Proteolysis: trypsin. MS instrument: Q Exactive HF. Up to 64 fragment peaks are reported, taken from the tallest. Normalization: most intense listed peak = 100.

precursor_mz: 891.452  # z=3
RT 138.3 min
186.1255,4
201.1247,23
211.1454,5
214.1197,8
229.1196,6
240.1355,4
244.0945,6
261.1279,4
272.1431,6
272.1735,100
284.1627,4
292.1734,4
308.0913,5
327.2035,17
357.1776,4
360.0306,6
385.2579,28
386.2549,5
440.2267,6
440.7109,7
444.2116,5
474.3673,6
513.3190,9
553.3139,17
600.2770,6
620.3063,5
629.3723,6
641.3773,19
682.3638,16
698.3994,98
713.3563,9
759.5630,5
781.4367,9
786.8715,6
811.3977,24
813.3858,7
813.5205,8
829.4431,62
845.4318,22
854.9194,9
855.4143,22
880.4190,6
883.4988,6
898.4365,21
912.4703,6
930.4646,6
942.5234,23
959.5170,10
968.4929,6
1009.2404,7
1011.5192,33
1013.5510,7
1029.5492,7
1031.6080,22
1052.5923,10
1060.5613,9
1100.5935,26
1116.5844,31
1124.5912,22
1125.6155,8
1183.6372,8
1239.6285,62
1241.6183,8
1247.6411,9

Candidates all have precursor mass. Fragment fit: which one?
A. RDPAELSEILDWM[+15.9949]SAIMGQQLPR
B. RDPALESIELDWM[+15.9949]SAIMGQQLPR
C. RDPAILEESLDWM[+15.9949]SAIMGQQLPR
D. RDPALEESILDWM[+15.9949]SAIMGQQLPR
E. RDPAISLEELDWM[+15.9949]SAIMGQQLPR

Answer: D

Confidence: 99%
Explained peaks: int(SI) = 201.1247 | int(LP) = 211.1454 | int(LD) = 229.1196 | y2 = 272.1735 | y3 = 385.2579 | b4 = 440.2267 | b8-H2O²⁺ = 440.7109 | y4 = 513.3190 | b5 = 553.3139 | b11²⁺ = 620.3063 | y5 = 641.3773 | b6 = 682.3638 | y6 = 698.3994 | b12²⁺ = 713.3563 | b13²⁺ = 786.8715 | b7 = 811.3977 | y7 = 829.4431 | b8-H2O = 880.4190 | b8 = 898.4365 | y8 = 942.5234 | b9 = 1011.5192 | y9 = 1013.5510 | y10 = 1100.5935 | b10 = 1124.5912 | y11-CH4SO = 1183.6372 | b11 = 1239.6285 | y11 = 1247.6411